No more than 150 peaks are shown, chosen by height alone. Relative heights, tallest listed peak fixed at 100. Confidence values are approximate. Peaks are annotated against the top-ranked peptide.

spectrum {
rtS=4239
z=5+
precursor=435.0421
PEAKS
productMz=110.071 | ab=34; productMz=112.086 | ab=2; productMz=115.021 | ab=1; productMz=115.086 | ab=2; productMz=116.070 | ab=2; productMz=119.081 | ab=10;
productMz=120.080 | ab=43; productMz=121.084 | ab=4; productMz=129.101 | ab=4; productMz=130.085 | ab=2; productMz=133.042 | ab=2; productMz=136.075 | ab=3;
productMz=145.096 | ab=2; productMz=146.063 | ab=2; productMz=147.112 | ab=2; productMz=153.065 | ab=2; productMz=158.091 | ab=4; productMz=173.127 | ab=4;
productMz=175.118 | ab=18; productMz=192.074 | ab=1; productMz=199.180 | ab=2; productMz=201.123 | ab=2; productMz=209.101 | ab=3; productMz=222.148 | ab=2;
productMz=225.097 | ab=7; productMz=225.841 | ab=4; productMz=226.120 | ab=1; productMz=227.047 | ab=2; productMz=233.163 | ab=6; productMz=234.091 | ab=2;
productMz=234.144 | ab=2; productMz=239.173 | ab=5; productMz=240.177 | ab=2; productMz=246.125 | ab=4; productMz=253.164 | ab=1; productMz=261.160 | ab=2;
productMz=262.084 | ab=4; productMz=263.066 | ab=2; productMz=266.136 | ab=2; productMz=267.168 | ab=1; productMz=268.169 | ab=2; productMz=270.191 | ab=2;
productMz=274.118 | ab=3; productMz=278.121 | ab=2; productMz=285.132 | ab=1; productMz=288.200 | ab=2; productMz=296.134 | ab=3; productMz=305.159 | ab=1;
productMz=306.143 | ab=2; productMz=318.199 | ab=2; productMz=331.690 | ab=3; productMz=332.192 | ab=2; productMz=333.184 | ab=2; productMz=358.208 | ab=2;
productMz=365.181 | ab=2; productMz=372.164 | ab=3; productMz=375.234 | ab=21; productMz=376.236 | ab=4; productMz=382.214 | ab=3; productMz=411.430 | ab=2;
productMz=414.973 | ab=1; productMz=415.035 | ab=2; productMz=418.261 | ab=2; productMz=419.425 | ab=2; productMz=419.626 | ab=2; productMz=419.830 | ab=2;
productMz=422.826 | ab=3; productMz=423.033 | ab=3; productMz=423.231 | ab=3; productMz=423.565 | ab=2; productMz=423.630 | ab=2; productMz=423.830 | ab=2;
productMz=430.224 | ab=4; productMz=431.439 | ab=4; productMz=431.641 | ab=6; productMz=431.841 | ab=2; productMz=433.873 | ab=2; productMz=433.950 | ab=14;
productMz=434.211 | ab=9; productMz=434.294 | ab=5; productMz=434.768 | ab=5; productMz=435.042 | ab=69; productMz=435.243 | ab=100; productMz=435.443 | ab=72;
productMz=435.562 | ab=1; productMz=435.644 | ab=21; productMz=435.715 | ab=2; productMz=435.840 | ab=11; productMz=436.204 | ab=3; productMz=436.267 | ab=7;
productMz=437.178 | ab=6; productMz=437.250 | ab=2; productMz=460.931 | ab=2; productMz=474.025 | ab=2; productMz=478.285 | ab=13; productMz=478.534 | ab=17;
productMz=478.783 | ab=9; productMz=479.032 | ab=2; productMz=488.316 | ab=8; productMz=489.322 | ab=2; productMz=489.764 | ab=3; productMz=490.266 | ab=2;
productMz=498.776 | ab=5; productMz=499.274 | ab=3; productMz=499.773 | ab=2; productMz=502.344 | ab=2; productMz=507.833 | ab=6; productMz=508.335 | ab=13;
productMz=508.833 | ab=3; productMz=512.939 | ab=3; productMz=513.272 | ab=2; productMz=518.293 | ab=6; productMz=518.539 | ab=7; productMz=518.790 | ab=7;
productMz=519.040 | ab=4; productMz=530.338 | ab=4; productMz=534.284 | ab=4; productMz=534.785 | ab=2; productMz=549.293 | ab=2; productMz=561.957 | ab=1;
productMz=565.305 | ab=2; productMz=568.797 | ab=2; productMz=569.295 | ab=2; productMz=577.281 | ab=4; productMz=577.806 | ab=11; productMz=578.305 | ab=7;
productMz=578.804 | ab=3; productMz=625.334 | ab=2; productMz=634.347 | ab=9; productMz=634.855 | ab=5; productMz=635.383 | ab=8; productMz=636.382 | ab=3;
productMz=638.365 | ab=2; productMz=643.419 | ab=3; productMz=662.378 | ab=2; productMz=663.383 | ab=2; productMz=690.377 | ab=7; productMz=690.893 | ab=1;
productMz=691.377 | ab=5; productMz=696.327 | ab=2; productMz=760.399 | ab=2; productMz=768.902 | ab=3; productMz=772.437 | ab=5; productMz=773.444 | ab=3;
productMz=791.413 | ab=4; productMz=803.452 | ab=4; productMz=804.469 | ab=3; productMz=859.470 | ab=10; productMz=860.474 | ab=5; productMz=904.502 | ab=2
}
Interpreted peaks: imm(H) 110.071; imm(R-NH3) 112.086; imm(F) 120.080; imm(F) isotope 121.084; imm(C(cam)) 133.042; y1-NH3 158.091; int(LS-CO) 173.127; y1 175.118; int(LS) 201.123; int(AH) 209.101; int(HS) 225.097; int(FL-CO) 233.163; a2 234.091; int(C(+57.02)L-CO) 246.125; int(FL) 261.160; b2 262.084; b4^2+ 266.136; y2-H2O 270.191; int(C(+57.02)L) 274.118; int(SAH-H2O) 278.121; int(HF) 285.132; y2 288.200; int(SAH) 296.134; y5^2+ 318.199; y3-NH3 358.208; int(SHF) 372.164; y3 375.234; y3 isotope 376.236; y11^3+ 423.231; y11^3+ isotope 423.565; int(C(+57.02)LR) 430.224; precursor-H2O^5+ 431.439; precursor-NH3^5+ 431.641; precursor-NH3^5+ isotope 431.841; precursor^5+ 435.042; precursor^5+ isotope 435.243; precursor^5+ 2nd isotope 435.443; precursor^5+ 3rd isotope 435.644; y12^3+ 460.931; y4 488.316; y4 isotope 489.322; y8-H2O^2+ 489.764; y8-H2O^2+ isotope 490.266; y8^2+ 498.776; y8^2+ isotope 499.274; y8^2+ 2nd isotope 499.773; b13^3+ 512.939; b13^3+ isotope 513.272; int(LRFL) 530.338; y9^2+ 534.284; y9^2+ isotope 534.785; b14^3+ 561.957; y10-H2O^2+ 568.797; y10-NH3^2+ 569.295; y10^2+ 577.806; y10^2+ isotope 578.305; y10^2+ 2nd isotope 578.804; y11-H2O^2+ 625.334; y11^2+ 634.347; y5 635.383; y5 isotope 636.382; y12^2+ 690.893; b13-NH3^2+ 760.399; b13^2+ 768.902; y6 772.437; y6 isotope 773.444; b6 791.413; y7 859.470; y7 isotope 860.474; b7 904.502
Sequences that fit:
* TC(+57.02)LRFLLLSAHSHFISLR (99%)
Formula: C99H159N29O24S
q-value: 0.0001
Protein: AT-rich interactive domain-containing protein 2 (ARID2, Q68CP9)
Taxon: Homo sapiens
Residues the ladder does not order: T1-C2, L3-R4, F5-L6

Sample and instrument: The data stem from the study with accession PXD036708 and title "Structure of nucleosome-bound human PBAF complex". The sample analysed here came from Homo sapiens. Sample conditions: strain: Expi293F; material: purified recombinant PBAF complex bound to acetylated nucleosome; treatment: DSS cross-linking with ADP-BeF3. Protein digestion was performed with trypsin. Peptides were fragmented with HCD and the spectra were recorded on Q Exactive.